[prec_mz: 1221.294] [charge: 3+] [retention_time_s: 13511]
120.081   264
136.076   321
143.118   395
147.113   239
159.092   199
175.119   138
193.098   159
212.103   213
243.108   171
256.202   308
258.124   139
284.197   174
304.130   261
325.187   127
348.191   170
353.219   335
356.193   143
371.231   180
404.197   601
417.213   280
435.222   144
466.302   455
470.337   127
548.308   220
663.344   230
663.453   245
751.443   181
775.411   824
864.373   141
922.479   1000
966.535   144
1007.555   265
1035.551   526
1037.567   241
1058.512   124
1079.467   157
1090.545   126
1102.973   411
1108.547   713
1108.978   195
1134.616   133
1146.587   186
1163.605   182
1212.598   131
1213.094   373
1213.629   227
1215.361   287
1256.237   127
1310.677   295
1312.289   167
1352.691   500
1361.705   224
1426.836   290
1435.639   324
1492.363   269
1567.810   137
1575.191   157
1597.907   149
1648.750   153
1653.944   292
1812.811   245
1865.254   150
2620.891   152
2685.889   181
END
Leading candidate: [+57.0215]-YTILTC[+57.0215]LIQFGLTTSYYTLMIWFPELFNR (prob. 35%)
Peak assignments:
b7: 922.479
y6: 775.411
y8: 1108.547
b8: 1035.551
y10: 1352.691
Imm-Y: 136.076
b10: 1310.677
b3-H2O: 417.213
a8: 1007.555
Imm-F: 120.081
b2-H2O: 304.130
y22-H2O(2+): 1361.705
b4: 548.308
Imm-W: 159.092
b9-NH3: 1146.587
b9: 1163.605
a1: 193.098
b3: 435.222
y1: 175.119
y8-H2O: 1090.545

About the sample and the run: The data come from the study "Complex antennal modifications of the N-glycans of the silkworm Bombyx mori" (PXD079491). Derived from Bombyx mori. The protease here was trypsin. Peptides were fragmented with HCD and the spectra were recorded on Q Exactive HF.